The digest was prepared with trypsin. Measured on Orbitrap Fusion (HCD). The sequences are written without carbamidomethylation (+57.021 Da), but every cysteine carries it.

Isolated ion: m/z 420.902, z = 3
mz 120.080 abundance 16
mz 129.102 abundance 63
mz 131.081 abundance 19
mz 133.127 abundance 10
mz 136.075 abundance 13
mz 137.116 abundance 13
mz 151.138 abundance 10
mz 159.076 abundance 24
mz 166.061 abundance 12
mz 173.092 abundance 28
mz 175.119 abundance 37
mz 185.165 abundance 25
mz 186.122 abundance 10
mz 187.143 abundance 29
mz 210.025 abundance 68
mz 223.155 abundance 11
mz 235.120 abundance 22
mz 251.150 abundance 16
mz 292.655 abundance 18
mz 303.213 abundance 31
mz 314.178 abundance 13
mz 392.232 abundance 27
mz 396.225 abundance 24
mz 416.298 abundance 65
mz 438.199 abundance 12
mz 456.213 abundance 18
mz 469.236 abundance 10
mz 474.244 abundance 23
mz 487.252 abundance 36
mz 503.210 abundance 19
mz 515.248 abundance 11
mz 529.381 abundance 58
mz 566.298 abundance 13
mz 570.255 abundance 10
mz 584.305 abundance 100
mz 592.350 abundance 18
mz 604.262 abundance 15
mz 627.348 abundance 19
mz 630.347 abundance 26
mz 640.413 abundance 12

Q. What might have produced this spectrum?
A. {"SGKDDTQIIKR": "99%"}

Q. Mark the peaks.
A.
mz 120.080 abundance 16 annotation none
mz 129.102 abundance 63 annotation none
mz 131.081 abundance 19 annotation none
mz 133.127 abundance 10 annotation none
mz 136.075 abundance 13 annotation none
mz 137.116 abundance 13 annotation none
mz 151.138 abundance 10 annotation none
mz 159.076 abundance 24 annotation none
mz 166.061 abundance 12 annotation none
mz 173.092 abundance 28 annotation none
mz 175.119 abundance 37 annotation y1
mz 185.165 abundance 25 annotation none
mz 186.122 abundance 10 annotation none
mz 187.143 abundance 29 annotation none
mz 210.025 abundance 68 annotation none
mz 223.155 abundance 11 annotation none
mz 235.120 abundance 22 annotation none
mz 251.150 abundance 16 annotation none
mz 292.655 abundance 18 annotation none
mz 303.213 abundance 31 annotation y2
mz 314.178 abundance 13 annotation none
mz 392.232 abundance 27 annotation none
mz 396.225 abundance 24 annotation none
mz 416.298 abundance 65 annotation y3
mz 438.199 abundance 12 annotation none
mz 456.213 abundance 18 annotation none
mz 469.236 abundance 10 annotation none
mz 474.244 abundance 23 annotation none
mz 487.252 abundance 36 annotation none
mz 503.210 abundance 19 annotation b5
mz 515.248 abundance 11 annotation none
mz 529.381 abundance 58 annotation y4
mz 566.298 abundance 13 annotation none
mz 570.255 abundance 10 annotation none
mz 584.305 abundance 100 annotation none
mz 592.350 abundance 18 annotation none
mz 604.262 abundance 15 annotation b6
mz 627.348 abundance 19 annotation none
mz 630.347 abundance 26 annotation none
mz 640.413 abundance 12 annotation y5-NH3

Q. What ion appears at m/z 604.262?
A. You are looking at b6 at m/z 604.262, which corresponds to the first 6 residues (SGKDDT), charge 1+.

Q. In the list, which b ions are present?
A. b5 and b6.

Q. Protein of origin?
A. CWF19-like protein 2 (CWF19L2, Q2TBE0), residues 141 to 151.